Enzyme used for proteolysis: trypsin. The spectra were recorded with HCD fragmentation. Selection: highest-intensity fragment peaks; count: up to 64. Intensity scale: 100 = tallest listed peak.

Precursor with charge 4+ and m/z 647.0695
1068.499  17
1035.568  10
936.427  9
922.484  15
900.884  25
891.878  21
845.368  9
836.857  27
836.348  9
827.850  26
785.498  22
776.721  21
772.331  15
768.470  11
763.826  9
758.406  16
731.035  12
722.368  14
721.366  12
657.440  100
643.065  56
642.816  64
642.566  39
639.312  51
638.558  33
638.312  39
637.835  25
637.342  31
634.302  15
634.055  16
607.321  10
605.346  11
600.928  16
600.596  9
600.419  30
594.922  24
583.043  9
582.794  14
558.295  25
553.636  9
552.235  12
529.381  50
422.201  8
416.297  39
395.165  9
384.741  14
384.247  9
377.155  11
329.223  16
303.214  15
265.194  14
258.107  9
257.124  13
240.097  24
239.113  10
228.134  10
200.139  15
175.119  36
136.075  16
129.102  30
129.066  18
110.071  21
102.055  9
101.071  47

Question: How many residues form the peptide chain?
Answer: Residue count: 21.

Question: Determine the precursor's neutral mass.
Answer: 2584.249 Da. Working: subtract the proton mass 1.00728 from the m/z, then multiply by 4.

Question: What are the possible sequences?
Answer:
1) EQHC(+57.02)KEDSERLMEQQGALLKR, probability 0.99

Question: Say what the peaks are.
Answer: 175.119 is y1 | 303.214 is y2 | 416.297 is y3 | 529.381 is y4 | 265.194 is y4^2 | 600.419 is y5 | 657.440 is y6 | 329.223 is y6^2 | 785.498 is y7 | 553.636 is y14^3 | 731.035 is y18^3 | 776.721 is y19^3 | 582.794 is y19^4 | 258.107 is b2 | 395.165 is b3 | 772.331 is b12^2 | 836.857 is b13^2 | 900.884 is b14^2 | 600.928 is b14^3 | 200.139 is y3-NH3^2 | 768.470 is y7-NH3 | 384.741 is y7-NH3^2 | 240.097 is b2-H2O | 377.155 is b3-H2O | 763.826 is b12-NH3^2 | 827.850 is b13-H2O^2 | 891.878 is b14-H2O^2 | 102.055 is a1 | 642.566 is precursor-H2O^4 | 642.816 is precursor-NH3^4 | 129.066 is internal-GA | 257.124 is internal-QQ | 101.071 is immonium Q | 110.071 is immonium H | 583.043 is y19^4 M+1 | 643.065 is precursor-NH3^4 M+1